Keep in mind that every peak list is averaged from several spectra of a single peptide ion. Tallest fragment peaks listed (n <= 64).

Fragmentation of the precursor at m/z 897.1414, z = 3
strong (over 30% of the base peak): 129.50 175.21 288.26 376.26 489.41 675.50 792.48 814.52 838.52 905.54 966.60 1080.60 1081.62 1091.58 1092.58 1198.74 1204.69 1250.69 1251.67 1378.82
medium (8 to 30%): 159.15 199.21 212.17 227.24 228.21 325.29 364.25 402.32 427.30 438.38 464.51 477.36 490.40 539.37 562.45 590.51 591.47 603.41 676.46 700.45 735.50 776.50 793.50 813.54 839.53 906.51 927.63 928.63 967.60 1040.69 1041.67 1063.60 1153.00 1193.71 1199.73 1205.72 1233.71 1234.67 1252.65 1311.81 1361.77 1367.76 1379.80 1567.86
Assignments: 175.21 y1 +R | 288.26 y2 +I | 402.32 y3 +N | 489.41 y4 +S | 675.50 y5 +W | 838.52 y6 +Y | 966.60 y7 +Q | 1080.60 y8 +N | 1193.71 y9 +L | 1250.69 y10 +G | 1378.82 y11 +Q | 325.29 b3 +KVP | 603.41 b5 +YD | 700.45 b6 +P | 814.52 b7 +N | 927.63 b8 +L | 464.51 b8++ | 1040.69 b9 +I | 1198.74 b11 +TG | 1311.81 b12 +I | 1063.60 y8-NH3 | 1233.71 y10-NH3 | 1361.77 y11-NH3 | 159.15 W immonium | 490.40 y4 iso1 | 676.46 y5 iso1 | 839.53 y6 iso1 | 928.63 b8 iso1 | 967.60 y7 iso1 | 1041.67 b9 iso1 | 1081.62 y8 iso1 | 1199.73 b11 iso1 | 1234.67 y10-NH3 iso1 | 1251.67 y10 iso1 | 1379.80 y11 iso1
First choice: KVPYDPNLITGIQGLNQYWSNIR, 99%
Modified residues: none; Order not shown by the fragments: K1-P3, Y4-D5, T10-G11

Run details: Source organism: Zea mays. Acquired with HCD fragmentation. Expect fragment mass errors of up to 0.5 m/z.